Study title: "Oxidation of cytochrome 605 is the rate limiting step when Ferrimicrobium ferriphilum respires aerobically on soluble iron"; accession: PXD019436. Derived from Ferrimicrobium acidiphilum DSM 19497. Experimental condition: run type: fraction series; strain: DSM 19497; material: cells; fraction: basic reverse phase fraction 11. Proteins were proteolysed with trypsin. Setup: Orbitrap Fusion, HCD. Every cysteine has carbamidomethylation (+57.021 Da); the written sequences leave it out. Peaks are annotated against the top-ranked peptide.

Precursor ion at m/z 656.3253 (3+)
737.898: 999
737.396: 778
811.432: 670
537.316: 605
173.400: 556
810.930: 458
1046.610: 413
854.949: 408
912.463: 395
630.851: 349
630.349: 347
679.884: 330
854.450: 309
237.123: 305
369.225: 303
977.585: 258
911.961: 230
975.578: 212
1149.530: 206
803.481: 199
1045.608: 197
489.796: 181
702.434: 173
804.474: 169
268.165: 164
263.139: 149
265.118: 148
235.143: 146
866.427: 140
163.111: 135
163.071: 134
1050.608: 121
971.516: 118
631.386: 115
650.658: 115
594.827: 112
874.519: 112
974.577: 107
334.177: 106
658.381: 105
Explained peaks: 334.18 internal YLG | 537.32 y9^2 | 594.83 y10^2 | 630.35 y11^2 | 630.85 y11^2 iso1 | 650.66 prec-NH3^3 | 679.88 y12^2 | 737.40 y13^2 | 737.90 y13^2 iso1 | 810.93 y14^2 | 811.43 y14^2 iso1 | 854.45 y15^2 | 854.95 y15^2 iso1 | 911.96 y16^2 | 912.46 y16^2 iso1
Sequence: GSDSFDVADIRPYLGQAR
Probability correct: 0.90
Alternative assignments: none found
Modified residues: none
Explained intensity: 56%
Backbone bonds with an ion: 8 of 17
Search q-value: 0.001
Protein's organism: Ferrimicrobium acidiphilum
Precursor neutral mass: 1965.954 Da
Order taken from the database: G1-S2, I10-R18